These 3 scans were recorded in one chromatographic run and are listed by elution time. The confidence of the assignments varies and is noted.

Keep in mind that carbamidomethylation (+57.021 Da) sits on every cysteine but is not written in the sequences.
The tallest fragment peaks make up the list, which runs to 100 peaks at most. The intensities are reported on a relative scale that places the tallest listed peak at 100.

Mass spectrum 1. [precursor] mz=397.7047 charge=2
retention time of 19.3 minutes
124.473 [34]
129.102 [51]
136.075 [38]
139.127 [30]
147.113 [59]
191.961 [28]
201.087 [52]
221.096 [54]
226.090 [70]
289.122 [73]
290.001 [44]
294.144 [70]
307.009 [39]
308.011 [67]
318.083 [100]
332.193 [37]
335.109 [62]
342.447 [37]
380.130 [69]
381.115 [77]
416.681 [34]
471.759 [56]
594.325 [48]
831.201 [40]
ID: none found

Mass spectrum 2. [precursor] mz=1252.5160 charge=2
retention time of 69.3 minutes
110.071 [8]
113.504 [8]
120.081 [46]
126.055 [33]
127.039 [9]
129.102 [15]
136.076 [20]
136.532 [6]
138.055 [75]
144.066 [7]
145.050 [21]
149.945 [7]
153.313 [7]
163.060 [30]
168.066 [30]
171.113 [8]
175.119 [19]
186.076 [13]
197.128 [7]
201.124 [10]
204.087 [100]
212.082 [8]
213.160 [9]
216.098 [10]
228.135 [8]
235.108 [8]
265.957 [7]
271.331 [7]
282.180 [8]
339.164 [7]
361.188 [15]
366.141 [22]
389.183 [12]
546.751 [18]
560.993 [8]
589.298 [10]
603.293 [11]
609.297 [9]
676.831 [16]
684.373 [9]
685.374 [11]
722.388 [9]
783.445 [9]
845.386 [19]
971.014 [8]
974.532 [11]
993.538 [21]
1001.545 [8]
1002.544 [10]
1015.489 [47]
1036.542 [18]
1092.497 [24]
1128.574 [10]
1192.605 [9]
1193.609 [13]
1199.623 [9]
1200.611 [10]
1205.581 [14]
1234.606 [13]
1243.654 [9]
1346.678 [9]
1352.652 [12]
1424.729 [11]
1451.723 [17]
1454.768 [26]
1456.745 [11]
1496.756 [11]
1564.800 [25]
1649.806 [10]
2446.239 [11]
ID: no confident match

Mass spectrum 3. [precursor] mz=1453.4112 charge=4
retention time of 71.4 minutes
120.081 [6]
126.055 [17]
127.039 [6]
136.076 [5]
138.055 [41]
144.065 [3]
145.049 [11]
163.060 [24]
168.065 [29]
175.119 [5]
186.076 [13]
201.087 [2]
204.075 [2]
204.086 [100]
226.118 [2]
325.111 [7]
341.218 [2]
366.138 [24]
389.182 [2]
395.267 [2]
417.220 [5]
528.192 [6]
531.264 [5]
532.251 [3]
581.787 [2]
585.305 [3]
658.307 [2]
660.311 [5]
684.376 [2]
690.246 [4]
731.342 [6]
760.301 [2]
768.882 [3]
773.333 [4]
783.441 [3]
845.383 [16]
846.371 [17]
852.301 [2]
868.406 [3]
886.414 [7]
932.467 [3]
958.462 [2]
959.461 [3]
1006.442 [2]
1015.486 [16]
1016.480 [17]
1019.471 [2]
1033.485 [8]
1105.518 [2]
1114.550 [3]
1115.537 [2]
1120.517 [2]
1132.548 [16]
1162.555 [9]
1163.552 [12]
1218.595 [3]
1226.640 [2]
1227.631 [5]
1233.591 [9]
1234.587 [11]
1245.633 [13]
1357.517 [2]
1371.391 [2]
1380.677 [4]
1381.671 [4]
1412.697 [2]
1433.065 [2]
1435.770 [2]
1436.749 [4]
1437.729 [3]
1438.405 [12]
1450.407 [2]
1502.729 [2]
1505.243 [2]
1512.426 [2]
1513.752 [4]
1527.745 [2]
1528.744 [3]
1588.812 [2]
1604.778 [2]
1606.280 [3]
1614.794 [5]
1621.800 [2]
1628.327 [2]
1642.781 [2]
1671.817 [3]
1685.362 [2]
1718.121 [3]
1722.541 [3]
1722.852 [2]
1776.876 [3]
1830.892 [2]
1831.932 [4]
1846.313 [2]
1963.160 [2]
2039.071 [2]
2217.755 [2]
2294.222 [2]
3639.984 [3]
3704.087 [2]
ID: unknown

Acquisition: Conditions of this sample: organism: Glycine max; material: soybean protein isolate; extract: alkaline extraction, acid precipitation, soluble at pH 7.2, ultrafiltration 3 kDa. The digest was prepared with trypsin. Spectra were acquired by HCD fragmentation; the instrument was Orbitrap Exploris 480.